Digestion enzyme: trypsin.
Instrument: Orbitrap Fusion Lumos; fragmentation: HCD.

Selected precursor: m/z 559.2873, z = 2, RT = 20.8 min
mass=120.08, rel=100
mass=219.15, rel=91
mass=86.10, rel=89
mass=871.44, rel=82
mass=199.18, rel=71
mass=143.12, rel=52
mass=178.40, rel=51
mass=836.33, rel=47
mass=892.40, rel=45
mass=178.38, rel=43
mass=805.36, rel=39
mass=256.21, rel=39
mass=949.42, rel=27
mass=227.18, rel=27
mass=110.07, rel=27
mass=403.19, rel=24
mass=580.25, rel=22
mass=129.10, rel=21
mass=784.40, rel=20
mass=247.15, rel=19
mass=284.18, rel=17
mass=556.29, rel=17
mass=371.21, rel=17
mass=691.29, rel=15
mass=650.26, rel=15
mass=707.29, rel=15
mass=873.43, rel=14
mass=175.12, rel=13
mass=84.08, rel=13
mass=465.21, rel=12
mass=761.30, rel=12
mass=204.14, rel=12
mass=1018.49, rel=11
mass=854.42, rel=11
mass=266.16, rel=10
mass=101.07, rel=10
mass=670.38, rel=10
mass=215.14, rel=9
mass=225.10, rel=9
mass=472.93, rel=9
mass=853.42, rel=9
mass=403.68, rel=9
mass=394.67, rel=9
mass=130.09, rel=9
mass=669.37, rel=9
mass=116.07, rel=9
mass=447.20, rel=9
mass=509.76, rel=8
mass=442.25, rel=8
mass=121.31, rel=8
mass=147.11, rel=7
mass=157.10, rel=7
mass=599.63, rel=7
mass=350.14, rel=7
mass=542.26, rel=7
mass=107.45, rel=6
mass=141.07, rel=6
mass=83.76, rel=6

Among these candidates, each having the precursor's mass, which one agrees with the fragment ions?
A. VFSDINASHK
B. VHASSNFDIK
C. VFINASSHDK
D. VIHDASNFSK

A fits best. The number of matched b and y ions is 11 for A, 3 for B, 5 for C and 3 for D.

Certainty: near certain, 99%
Peak assignments: 147.11 y1 +K; 284.18 y2 +H; 371.21 y3 +S; 442.25 y4 +A; 556.29 y5 +N; 669.37 y6 +I; 784.40 y7 +D; 871.44 y8 +S; 1018.49 y9 +F; 509.76 y9++; 247.15 b2 +VF; 129.10 y1-H2O; 130.09 y1-NH3; 266.16 y2-H2O; 853.42 y8-H2O; 854.42 y8-NH3; 219.15 a2; 225.10 internal-SH; 84.08 immonium K-NH3; 86.10 immonium L/I; 110.07 immonium H; 120.08 immonium F